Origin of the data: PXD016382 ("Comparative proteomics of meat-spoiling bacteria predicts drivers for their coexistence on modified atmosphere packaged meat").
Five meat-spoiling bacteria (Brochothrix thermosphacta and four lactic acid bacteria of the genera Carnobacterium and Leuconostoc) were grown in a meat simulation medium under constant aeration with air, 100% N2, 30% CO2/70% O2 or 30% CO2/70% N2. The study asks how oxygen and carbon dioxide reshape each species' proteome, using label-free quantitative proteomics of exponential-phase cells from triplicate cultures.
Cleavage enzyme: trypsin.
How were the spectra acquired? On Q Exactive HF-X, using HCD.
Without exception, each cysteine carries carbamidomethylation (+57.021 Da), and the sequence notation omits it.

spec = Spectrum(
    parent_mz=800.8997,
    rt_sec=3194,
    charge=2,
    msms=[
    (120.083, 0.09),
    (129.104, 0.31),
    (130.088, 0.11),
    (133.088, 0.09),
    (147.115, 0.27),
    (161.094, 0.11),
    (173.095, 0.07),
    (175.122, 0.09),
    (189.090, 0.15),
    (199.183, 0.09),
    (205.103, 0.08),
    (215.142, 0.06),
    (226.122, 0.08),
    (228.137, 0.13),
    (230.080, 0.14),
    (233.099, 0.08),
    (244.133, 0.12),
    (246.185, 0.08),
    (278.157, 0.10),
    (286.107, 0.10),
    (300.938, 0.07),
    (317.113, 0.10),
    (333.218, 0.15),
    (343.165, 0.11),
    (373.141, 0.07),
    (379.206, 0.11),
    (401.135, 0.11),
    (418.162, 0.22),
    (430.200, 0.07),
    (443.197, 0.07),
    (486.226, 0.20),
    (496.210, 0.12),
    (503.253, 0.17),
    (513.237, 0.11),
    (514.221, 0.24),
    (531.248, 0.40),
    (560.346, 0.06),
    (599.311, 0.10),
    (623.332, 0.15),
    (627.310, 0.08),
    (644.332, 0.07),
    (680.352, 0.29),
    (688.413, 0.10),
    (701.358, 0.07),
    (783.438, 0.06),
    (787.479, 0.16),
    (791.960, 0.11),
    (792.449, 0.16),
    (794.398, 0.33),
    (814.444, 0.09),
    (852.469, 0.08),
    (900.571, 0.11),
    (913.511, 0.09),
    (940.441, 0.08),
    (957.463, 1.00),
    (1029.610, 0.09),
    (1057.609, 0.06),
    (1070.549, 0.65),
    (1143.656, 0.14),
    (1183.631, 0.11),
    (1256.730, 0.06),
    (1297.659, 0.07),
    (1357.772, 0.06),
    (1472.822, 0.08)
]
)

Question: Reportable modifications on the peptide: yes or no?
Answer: Negative.

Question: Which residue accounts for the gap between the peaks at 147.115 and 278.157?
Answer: The distance between the peaks is 131.042, which fits the residue mass of methionine (M), 131.040.

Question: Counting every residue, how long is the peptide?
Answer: Peptide length = 14 residues.

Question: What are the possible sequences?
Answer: TSDNLIYNGPFTMK
Match confidence: high

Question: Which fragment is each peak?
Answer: 147.115 y1; 278.157 y2; 379.206 y3; 623.332 y5; 680.352 y6; 794.398 y7; 957.463 y8; 1070.549 y9; 1183.631 y10; 189.090 b2; 418.162 b4; 531.248 b5; 644.332 b6; 129.104 y1-H2O; 130.088 y1-NH3; 940.441 y8-NH3; 286.107 b3-H2O; 401.135 b4-NH3; 513.237 b5-H2O; 514.221 b5-NH3; 627.310 b6-NH3; 161.094 a2; 503.253 a5; 205.103 int. TM-CO; 228.137 int. NL; 230.080 int. DN; 233.099 int. TM; 317.113 int. SDN; 343.165 int. DNL; 430.200 int. SDNL; 120.083 F immonium
Further peaks fit a co-eluting peptide: KDTLNEIVQNLSVK, charge 2, m/z 800.96; its peaks: 244.133 b2; 246.185 y2; 333.218 y3; 560.346 y5; 688.413 y6; 701.358 b6; 787.479 y7; 814.444 b7; 913.511 b8; 1029.610 y9; 1143.656 y10; 1256.730 y11; 1472.822 y13